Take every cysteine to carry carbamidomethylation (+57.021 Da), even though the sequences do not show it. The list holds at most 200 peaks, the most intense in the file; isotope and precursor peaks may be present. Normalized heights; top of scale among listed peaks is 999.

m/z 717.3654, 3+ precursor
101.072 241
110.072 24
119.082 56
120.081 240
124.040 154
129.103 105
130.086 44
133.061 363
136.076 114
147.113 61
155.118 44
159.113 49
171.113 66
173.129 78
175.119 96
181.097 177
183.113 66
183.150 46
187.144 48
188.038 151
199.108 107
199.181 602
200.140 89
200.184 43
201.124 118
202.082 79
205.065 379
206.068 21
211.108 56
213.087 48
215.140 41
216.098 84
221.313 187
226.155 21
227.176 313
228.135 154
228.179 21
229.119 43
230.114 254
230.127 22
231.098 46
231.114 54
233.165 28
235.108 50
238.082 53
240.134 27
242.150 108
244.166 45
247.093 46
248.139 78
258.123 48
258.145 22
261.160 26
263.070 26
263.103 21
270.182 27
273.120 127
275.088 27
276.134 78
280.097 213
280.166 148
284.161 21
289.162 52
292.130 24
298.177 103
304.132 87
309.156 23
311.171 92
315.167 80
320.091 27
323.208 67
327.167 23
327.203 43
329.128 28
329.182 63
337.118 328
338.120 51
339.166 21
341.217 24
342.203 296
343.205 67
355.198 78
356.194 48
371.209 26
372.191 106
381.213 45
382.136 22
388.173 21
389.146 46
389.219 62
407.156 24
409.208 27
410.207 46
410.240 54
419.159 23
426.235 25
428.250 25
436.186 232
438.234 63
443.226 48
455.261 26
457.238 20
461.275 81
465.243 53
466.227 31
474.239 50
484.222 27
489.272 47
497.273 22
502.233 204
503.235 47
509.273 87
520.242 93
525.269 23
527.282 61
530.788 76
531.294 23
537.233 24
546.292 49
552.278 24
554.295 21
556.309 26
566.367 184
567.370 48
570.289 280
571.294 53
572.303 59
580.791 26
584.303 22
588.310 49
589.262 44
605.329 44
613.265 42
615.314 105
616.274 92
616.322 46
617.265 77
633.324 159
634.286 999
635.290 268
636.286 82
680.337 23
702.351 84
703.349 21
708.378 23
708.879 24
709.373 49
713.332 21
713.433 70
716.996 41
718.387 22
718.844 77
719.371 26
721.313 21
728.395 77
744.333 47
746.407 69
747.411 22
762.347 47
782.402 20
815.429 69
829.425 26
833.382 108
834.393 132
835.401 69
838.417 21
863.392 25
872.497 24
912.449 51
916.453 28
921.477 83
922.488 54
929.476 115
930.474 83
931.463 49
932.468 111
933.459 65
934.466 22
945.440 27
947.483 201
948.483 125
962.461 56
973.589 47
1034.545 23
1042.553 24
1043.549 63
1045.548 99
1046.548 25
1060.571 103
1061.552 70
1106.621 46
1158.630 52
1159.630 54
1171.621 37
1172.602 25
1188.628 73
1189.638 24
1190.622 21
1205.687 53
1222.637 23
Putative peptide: LLDFGSLSNLQVTQPTVGM[Oxidation]N
Probability: 99%
Modifications: oxidation on M19
Calculated monoisotopic mass: 2149.0725 Da
Error: +0.9 ppm
Share of listed intensity explained: 64%
Protein: Small ribosomal subunit protein eS17 (RPS17, P08708)
Taxon: Homo sapiens
Neutral mass: 2149.074 Da
Order not shown by the fragments: S8-N9
Peak identities: 101.072: immonium Q, 120.081: immonium F, 133.061: y(1), 171.113: int PT-CO, 173.129: int SL-CO, 181.097: int PT-H2O, 183.113: int SL-H2O, 199.108: int PT, 199.181: a(2), 200.140: int NL-CO, 200.184: a(2) iso1, 201.124: int SL, 202.082: int SN, 205.065: int GM[Oxidation], 206.068: int GM[Oxidation] iso1, 216.098: y(2)-CH4SO, 227.176: b(2), 228.135: int NL, 228.179: b(2) iso1, 229.119: int LD, 230.114: int TQ, 231.114: int TQ iso1, 235.108: int DF-CO, 240.134: int GSL-H2O, 242.150: int LQ, 258.145: int GSL, 263.070: y(2)-NH3, 263.103: int DF, 273.120: y(3)-CH4SO, 280.097: y(2), 280.166: int PTV-H2O, 292.130: int FGS, 298.177: int PTV, 304.132: int VGM[Oxidation], 309.156: int TQP-H2O, 311.171: int QVT-H2O, 315.167: int LSN, 320.091: y(3)-NH3, 327.167: int TQP, 329.182: int QVT, 337.118: y(3), 338.120: y(3) iso1, 341.217: int LQV, 342.203: b(3), 343.205: b(3) iso1, 355.198: int PTVG, 356.194: int NLQ, 372.191: y(4)-CH4SO, 407.156: int DFGS, 419.159: y(4)-NH3, 426.235: int VTQP, 428.250: int LSNL, 436.186: y(4), 443.226: int SNLQ, 455.261: int NLQV, 457.238: int QVTQ, 461.275: a(4), 489.272: b(4), 502.233: int PTVGM[Oxidation], 503.235: int PTVGM[Oxidation] iso1, 537.233: y(5), 546.292: b(5), 570.289: y(6)-CH4SO, 571.294: y(6)-CH4SO iso1, 605.329: a(6), 615.314: b(6)-H2O, 616.274: y(6)-H2O, 616.322: b(6)-H2O iso1, 617.265: y(6)-NH3, 633.324: b(6), 634.286: y(6), 635.290: y(6) iso1, 728.395: b(7)-H2O, 744.333: y(7)-H2O, 746.407: b(7), 747.411: b(7) iso1, 762.347: y(7), 815.429: b(8)-H2O, 863.392: y(8), 929.476: b(9)-H2O, 930.474: b(9)-H2O iso1, 945.440: y(9)-NH3, 947.483: b(9), 948.483: b(9) iso1, 962.461: y(9), 1042.553: b(10)-H2O, 1043.549: b(10)-NH3, 1060.571: b(10), 1188.628: b(11), 1189.638: b(11) iso1

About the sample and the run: Organism: Homo sapiens. Conditions of this sample: material: bladder tissue; method: LC-MS/MS, Q Exactive HF. The peptide ions were fragmented by HCD.